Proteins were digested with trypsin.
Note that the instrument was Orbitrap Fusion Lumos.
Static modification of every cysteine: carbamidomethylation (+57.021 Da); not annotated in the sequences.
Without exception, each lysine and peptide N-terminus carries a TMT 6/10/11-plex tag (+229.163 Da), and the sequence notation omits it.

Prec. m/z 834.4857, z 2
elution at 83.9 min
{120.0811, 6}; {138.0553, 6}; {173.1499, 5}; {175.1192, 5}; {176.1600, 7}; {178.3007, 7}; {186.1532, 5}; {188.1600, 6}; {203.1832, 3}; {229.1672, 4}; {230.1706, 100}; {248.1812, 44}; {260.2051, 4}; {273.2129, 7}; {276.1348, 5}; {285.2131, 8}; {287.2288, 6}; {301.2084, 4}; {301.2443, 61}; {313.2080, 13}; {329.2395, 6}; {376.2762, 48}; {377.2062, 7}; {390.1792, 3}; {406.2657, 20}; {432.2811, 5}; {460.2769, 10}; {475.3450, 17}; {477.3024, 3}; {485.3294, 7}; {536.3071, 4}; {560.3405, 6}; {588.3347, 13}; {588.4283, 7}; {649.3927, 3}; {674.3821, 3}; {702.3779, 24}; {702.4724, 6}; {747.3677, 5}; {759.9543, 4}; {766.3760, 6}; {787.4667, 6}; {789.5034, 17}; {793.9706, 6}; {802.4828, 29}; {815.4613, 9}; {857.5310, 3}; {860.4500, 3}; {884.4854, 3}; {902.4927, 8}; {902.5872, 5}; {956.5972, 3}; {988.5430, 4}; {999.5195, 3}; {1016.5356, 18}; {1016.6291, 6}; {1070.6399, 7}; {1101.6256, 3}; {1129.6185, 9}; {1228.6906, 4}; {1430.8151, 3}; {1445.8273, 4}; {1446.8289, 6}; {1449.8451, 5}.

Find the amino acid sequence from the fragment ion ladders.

The precursor's neutral mass is 1666.957 Da, given m/z 834.4857 and charge 2+.

The y series goes from the C-terminus, and its starting value is water plus a proton (19.018):
y1 376.2762: +357.2584 = K(+229.16)
y2 475.3450: +99.0688 = V
y3 588.4283: +113.0833 = L/I
y4 702.4724: +114.0441 = N
y5 789.5034: +87.0310 = S
y6 902.5872: +113.0838 = L/I
y7 1016.6291: +114.0419 = N
Remaining mass between the last y ion and MH+: 651.34 = a gap that this step does not resolve

For the b series, read from the N-terminus and start from a proton (1.007):
b1 377.2062: +376.1989 = M(+15.99) with the terminal +229.16
b? 766.3760: +389.1698 = a gap that this step does not resolve

b 377.2062 plus y 1016.6291 differs from the neutral mass plus two protons by 275.14 = maybe F + Q; order not shown

Sequence with mass gaps: M[Oxidation][275.14]NLSNLVK. L is written for L/I.

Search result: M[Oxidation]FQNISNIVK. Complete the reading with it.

FQ accounts for the 275.14 gap (calc. 275.127).
Peptide mass: 1666.948 Da (calculated).

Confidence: 99%
What each peak is:
ion	m/z
y1	376.2762
y2	475.3450
y3	588.4283
y4	702.4724
y5	789.5034
y6	902.5872
y7	1016.6291
b1	377.2062
b4	766.3760
b2-CH4SO	460.2769
b3-CH4SO	588.3347
b4-CH4SO	702.3779
b5-CH4SO	815.4613
b6-CH4SO	902.4927
b7-CH4SO	1016.5356
b8-CH4SO	1129.6185
b9-CH4SO	1228.6906
precursor-CH4SO++	802.4828
imm. F	120.0811
intact tag	230.1706